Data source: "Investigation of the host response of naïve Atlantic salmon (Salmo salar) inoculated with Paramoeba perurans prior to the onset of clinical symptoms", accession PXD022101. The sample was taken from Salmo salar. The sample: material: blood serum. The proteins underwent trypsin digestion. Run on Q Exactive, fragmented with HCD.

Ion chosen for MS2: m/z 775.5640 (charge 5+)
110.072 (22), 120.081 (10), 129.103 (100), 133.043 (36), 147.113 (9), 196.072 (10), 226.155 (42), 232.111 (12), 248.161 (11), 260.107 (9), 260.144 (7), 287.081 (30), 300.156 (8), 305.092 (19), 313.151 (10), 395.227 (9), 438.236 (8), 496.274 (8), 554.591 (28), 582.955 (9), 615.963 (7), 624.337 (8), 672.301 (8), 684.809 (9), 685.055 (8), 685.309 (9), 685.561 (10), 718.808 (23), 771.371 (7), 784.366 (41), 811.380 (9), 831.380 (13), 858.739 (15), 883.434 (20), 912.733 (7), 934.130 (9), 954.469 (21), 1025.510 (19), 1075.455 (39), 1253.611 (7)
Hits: {"GSC(cam)VEAMKPDPKPDGLSEHYDVHADIAAVC(cam)QTFTK": "90%"}
Mods: carbamidomethylation on C3 and carbamidomethylation on C30 | Mass error: +0.7 ppm | Share of listed intensity explained: 75% | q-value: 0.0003 | Source protein: Albumin 2 (alb2, Q03156) | Residues: 307-341 | Order not shown by the fragments: G1-C3, V4-D10, P11-K12, P13-A24
Peak labels:
129.103 → y1-H2O
226.155 → int. KP
784.366 → y6
1075.455 → b10
133.043 → immonium C(cam)
287.081 → b3-H2O
110.072 → immonium H
954.469 → y8
883.434 → y7
305.092 → b3
1025.510 → y9
858.739 → y23+++
232.111 → int. C(cam)V-CO
248.161 → y2
120.081 → immonium F
147.113 → y1
395.227 → y3
260.107 → int. C(cam)V
624.337 → y5
300.156 → int. VEA
496.274 → y4
438.236 → int. KPDP
912.733 → b25+++
260.144 → int. MK
1253.611 → y11